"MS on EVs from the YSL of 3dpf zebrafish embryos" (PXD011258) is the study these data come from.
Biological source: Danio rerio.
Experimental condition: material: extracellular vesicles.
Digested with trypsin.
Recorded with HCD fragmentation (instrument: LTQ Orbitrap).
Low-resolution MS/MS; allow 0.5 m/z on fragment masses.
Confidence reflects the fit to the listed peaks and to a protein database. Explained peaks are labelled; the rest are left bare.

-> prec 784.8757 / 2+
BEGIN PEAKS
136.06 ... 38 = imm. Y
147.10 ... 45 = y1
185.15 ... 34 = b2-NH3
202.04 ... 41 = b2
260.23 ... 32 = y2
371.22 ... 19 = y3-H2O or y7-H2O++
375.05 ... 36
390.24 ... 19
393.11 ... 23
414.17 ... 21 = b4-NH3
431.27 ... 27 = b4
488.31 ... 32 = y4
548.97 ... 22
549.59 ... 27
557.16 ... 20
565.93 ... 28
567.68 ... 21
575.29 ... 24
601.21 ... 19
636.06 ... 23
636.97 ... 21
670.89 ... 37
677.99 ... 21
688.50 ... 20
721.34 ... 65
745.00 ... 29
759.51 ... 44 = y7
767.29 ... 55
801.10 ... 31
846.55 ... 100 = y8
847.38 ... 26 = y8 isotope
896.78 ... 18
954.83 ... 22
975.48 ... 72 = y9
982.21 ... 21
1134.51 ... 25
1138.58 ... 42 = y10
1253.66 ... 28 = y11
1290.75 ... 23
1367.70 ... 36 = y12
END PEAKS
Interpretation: SNNDYESTGIVELK
ID confidence: near certain
Formula: C66H105N17O27
Error: +0.2 ppm
Matched intensity: 50%
Bond coverage: 9 of 13
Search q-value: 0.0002
Precursor neutral mass: 1567.737 Da